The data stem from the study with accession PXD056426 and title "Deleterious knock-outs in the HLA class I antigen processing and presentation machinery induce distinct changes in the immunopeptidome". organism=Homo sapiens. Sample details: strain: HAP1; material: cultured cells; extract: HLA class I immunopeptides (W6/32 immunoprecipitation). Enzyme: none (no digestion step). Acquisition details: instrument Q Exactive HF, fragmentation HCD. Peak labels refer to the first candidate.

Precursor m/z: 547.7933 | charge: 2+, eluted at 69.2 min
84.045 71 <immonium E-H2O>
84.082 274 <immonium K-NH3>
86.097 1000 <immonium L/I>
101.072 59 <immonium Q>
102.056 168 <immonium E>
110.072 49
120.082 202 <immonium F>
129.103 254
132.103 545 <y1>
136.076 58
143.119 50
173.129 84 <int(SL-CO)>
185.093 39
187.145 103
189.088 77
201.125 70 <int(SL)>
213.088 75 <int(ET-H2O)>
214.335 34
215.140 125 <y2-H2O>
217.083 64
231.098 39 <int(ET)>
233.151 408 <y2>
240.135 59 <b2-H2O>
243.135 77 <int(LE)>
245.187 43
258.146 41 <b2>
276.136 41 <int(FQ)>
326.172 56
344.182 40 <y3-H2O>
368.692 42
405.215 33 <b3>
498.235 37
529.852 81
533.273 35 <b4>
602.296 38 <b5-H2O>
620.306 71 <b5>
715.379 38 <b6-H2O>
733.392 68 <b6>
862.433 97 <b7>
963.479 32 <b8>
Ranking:
  KEFQSLETL [99%]
Modified residues: none
Chemical formula: C49H79N11O17
Calculated mass: 1093.5655 Da
Error: +5.9 ppm
Explained intensity: 79%
Bonds covered: 7 of 8
From protein: Leucine-rich repeats and immunoglobulin-like domains protein 3 (LRIG3, Q6UXM1)
Protein positions: 142-150
Protein's organism: Homo sapiens
Precursor neutral mass: 1093.572 Da
Residues whose order the peaks leave open: K1-E2